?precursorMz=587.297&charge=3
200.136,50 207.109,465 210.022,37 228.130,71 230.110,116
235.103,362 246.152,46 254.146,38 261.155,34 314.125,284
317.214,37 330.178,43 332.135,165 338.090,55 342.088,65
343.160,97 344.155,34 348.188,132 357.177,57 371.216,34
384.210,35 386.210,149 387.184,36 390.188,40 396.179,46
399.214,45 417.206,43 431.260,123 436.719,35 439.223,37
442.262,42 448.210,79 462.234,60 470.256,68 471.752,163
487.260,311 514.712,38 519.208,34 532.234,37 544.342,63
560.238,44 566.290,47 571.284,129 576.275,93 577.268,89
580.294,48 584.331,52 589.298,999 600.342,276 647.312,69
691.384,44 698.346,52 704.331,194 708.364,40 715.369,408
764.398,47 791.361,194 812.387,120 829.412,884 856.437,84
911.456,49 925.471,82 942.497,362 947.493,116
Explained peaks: {"y2": 246.152, "y3-NH3": 344.155, "b4": 357.177, "y8-H2O 2+": 387.184, "y8 2+": 396.179, "a5": 442.262, "y4": 448.210, "b5": 470.256, "y5": 576.275, "y6": 647.312, "y7": 704.331, "y8": 791.361, "b9": 856.437}
First choice: LADGLLGTDLSGAQSDAR [0.90]
Modified residues: none
Elemental formula: C72H122N22O29
Calculated monoisotopic mass: 1758.8748 Da
Matched intensity: 13%
Cleavages seen: 9 of 17
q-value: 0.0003
Taxon: Pseudomonas phage
Residues whose order the peaks leave open: L1-G4, L6-D9, S15-D16, A17-R18

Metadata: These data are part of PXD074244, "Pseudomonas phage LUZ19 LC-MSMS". The origin of the sample is Pseudomonas phage LUZ19. The peptides result from digestion with trypsin. The mass spectrometer was impact II.